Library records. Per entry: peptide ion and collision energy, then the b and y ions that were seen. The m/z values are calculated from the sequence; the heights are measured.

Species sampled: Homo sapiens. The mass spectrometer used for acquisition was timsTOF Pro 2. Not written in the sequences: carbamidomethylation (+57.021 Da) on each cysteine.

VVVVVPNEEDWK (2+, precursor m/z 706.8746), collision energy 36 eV
(199.144,287) [b2]
(298.213,553) [b3]
(333.192,671) [y2]
(397.281,453) [b4]
(448.219,370) [y3]
(496.349,207) [b5]
(577.262,221) [y4]
(706.304,183) [y5]
(820.347,166) [y6]
(917.400,999) [y7]
(1016.468,245) [y8]
(1115.537,277) [y9]
(1214.605,90) [y10]
(1266.636,176) [b11]
(1313.674,142) [y11]

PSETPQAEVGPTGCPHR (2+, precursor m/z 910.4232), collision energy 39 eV
(185.092,999) [b2]
(314.135,456) [b3]
(409.231,79) [y3]
(415.182,669) [b4]
(626.283,189) [y5]
(640.294,566) [b6]
(711.331,551) [b7]
(727.330,606) [y6]
(824.383,236) [y7]
(840.373,236) [b8]
(881.405,299) [y8]
(939.442,393) [b9]
(980.473,543) [y9]
(1109.516,212) [y10]
(1180.553,260) [y11]
(1405.664,275) [y13]

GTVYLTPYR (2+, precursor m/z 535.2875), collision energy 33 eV
(258.145,171) [b3]
(338.182,447) [y2]
(435.235,289) [y3]
(536.283,999) [y4]
(635.340,305) [b6]
(649.367,514) [y5]
(812.430,497) [y6]
(911.499,556) [y7]

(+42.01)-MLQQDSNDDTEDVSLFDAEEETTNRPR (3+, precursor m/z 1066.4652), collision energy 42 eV
(287.142,776) [b2]
(415.201,194) [b3]
(543.260,553) [b4]
(658.286,485) [b5]
(659.305,485) [y11++]
(745.319,194) [b6]
(859.361,999) [b7]
(882.432,543) [y15++]
(1054.990,630) [y18++]
(1112.504,427) [y19++]
(1170.017,543) [y20++]
(1270.555,562) [y22++]
(1319.506,184) [b11]
(1392.097,417) [y24++]
(1456.127,621) [y25++]
(1512.669,475) [y26++]

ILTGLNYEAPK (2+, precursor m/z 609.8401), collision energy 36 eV
(244.166,644) [y2]
(315.203,659) [y3]
(444.245,422) [y4]
(607.309,340) [y5]
(721.352,570) [y6]
(834.436,999) [y7]
(891.457,429) [y8]
(992.505,333) [y9]
(1105.589,318) [y10]